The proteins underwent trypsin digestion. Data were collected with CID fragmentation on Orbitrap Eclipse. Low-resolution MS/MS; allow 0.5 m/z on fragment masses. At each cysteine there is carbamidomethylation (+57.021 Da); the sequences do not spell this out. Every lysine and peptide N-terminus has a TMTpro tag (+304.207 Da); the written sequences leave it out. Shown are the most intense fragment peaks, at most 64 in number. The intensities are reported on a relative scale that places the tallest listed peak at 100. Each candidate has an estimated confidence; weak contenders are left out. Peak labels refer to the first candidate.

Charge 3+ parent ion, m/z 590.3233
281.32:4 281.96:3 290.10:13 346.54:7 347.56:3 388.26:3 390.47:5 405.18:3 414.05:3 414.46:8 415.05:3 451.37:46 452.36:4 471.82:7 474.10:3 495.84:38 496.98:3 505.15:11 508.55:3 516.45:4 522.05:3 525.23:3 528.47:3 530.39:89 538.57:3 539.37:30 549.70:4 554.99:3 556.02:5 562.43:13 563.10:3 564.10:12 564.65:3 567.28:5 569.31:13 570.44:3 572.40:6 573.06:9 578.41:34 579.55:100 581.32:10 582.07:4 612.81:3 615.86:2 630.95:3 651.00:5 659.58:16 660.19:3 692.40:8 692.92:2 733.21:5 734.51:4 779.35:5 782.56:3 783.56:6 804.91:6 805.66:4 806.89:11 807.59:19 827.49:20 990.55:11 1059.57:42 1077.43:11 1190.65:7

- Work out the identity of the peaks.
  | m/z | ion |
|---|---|
| 451.37 | y1 |
| 579.55 | y2 |
| 692.40 | y3 |
| 390.47 | y4(2+) |
| 471.82 | y5(2+) |
| 827.49 | b4 |
| 414.46 | b4(2+) |
| 990.55 | b5 |
| 495.84 | b5(2+) |
| 1077.43 | b6 |
| 539.37 | b6(2+) |
| 1190.65 | b7 |
| 562.43 | y2-17 |
| 1059.57 | b6-18 |
| 530.39 | b6-18(2+) |
| 452.36 | y1 13C |

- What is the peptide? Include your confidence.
  SCFQYSIQK
Assignment confidence: very strong, 99%

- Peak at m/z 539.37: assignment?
  The m/z 539.37 peak is b6(2+), meaning the first 6 residues (SCFQYS), charge 2+.